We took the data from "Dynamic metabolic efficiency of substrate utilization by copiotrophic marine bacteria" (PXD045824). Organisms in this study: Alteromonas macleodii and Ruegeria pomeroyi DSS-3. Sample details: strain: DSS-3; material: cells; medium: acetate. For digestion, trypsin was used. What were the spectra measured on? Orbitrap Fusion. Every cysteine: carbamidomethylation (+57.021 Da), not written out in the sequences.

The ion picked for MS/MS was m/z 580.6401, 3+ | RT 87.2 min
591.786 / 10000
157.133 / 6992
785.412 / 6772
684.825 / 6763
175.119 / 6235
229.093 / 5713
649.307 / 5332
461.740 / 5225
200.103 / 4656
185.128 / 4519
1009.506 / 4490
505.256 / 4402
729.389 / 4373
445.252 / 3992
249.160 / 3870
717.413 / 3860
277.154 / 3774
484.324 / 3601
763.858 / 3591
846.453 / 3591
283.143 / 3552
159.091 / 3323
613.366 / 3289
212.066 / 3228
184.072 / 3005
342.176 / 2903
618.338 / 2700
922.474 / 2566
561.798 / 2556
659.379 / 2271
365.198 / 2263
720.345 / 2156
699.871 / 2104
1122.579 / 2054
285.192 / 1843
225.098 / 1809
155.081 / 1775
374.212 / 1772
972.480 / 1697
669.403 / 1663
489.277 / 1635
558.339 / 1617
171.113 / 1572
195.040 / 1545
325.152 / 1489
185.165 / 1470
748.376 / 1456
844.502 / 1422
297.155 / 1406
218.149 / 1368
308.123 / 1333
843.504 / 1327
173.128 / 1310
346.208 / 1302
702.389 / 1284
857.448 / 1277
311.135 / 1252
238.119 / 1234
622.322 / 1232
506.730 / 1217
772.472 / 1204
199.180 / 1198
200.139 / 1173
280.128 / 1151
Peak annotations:
175.119	y1
212.066	b2-NH3
229.093	b2
325.152	b3-NH3
342.176	b3
461.740	y8++
484.324	y4
505.256	y9++
561.798	y10++
613.366	y5
618.338	y11++
699.871	y12++
785.412	y7
922.474	y8
1009.506	y9
1122.579	y10
Hits:
1. NNLYIISHGDEPLVR (prob. 99%)
PTMs: none; Chemical formula: C77H122N22O24; Theoretical neutral mass: 1738.9002 Da; Error: -1.0 ppm; Bonds covered: 10 of 14; Organism: Ruegeria pomeroyi
Likely interfering peptide: AALLDHIAQTGSIAAAGR/3 at m/z 579.32, with y4 374.212, y5 445.252, y6 558.339, y8 702.389